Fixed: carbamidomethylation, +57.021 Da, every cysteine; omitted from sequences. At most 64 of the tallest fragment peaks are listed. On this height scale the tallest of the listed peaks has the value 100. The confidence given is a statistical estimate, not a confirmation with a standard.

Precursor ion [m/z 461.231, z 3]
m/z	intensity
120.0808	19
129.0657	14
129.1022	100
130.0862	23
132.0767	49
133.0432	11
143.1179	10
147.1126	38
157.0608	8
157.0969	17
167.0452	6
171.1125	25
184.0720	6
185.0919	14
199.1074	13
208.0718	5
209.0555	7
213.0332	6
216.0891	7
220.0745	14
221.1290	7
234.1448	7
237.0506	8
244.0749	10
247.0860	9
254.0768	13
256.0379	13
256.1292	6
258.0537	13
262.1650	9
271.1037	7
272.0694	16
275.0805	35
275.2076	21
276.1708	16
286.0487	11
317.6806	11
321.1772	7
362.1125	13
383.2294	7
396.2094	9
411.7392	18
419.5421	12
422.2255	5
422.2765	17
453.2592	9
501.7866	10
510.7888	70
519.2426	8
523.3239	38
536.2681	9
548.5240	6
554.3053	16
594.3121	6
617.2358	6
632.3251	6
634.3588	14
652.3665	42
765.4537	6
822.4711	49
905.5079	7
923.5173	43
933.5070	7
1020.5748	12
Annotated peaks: y1-H2O = 129.1022, y9 2+ = 510.7888, y7 = 822.4711, y8 = 923.5173, y5 = 652.3665, y4 = 523.3239, y1 = 147.1126, b2 = 275.0805, int GL = 171.1125, y1-NH3 = 130.0862, y2 = 275.2076, imm. F = 120.0808, y7 2+ = 411.7392, int SP-CO = 157.0969, y3 = 422.2765, int FK = 276.1708, y10 2+ = 554.3053, y5-H2O = 634.3588, int SP = 185.0919, b2-NH3 = 258.0537, int PT = 199.1074, b3 = 362.1125, y9 = 1020.5748, y5-H2O 2+ = 317.6806, imm. C(cam) = 133.0432, y9-H2O 2+ = 501.7866, int GL-CO = 143.1179, y4 2+ = 262.1650, y8-H2O 2+ = 453.2592, a2 = 247.0860, y8-H2O = 905.5079, y6 2+ = 383.2294, y6 = 765.4537, b6 = 617.2358, int PTG = 256.1292
Peptide candidates:
#1 NCSPTGLETFKK	0.99
Mods: only the fixed ones
Chemical formula: C59H96N16O20S
Calculated monoisotopic mass: 1380.6708 Da
Matched intensity: 73%
Backbone bonds with an ion: 10 of 11
Source protein: Set1/Ash2 histone methyltransferase complex subunit ASH2 isoform X1 (LOC113500636, A0A7E5W9X6)
Species: Trichoplusia ni

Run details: Derived from Trichoplusia ni. The sample: strain: High Five cells; material: purified recombinant human UBR4/KCMF1/CALM1 complex with copurified insect proteins; extract: HisTrap affinity and size-exclusion purification. Proteolytic enzyme: trypsin. Peptides were fragmented with HCD and the spectra were recorded on Orbitrap Exploris 480.